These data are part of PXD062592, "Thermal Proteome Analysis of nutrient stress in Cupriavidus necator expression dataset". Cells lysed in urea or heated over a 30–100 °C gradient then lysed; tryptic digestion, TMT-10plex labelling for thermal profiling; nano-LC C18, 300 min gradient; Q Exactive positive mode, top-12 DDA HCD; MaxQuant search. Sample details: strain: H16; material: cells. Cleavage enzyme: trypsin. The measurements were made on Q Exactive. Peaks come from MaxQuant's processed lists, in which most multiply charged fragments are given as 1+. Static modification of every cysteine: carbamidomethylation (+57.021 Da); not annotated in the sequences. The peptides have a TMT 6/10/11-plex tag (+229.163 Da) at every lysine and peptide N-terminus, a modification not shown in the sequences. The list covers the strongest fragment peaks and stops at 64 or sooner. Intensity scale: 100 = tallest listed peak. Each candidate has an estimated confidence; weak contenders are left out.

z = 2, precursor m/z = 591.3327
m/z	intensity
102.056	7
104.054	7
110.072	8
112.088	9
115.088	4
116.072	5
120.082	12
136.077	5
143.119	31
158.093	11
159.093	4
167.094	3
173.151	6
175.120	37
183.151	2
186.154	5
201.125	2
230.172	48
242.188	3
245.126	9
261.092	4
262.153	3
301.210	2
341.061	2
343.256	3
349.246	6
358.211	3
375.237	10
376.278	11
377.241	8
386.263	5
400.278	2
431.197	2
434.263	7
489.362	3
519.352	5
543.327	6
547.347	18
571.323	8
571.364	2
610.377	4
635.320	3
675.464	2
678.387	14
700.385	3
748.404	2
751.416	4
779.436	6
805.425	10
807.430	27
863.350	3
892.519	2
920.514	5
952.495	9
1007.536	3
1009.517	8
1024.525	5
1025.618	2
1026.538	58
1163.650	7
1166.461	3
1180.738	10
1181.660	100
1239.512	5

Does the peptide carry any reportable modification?
Modifications to report: none.

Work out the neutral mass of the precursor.
1180.651 Da, calculated as (m/z − 1.00728) × 2.

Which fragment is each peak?
175.12,y1 +R
262.15,y2 +S
375.24,y3 +L
635.32,y5 +ME
748.40,y6 +L
805.43,y7 +G
377.24,b1 +F
434.26,b2 +G
547.35,b3 +L
678.39,b4 +M
807.43,b5 +E
920.51,b6 +L
1007.54,b7 +S
158.09,y1-NH3
245.13,y2-NH3
358.21,y3-NH3
349.25,a1
519.35,a3
779.44,a5
892.52,a6
1181.66,p
431.20,int(GLME)
102.06,E immonium
104.05,M immonium
112.09,R-NH3 immonium
120.08,F immonium
230.17,whole tag

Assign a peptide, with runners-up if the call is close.
1) FGLMELSR 0.99

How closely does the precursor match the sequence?
The m/z calculates to 591.3311, so the error is +2.6 ppm.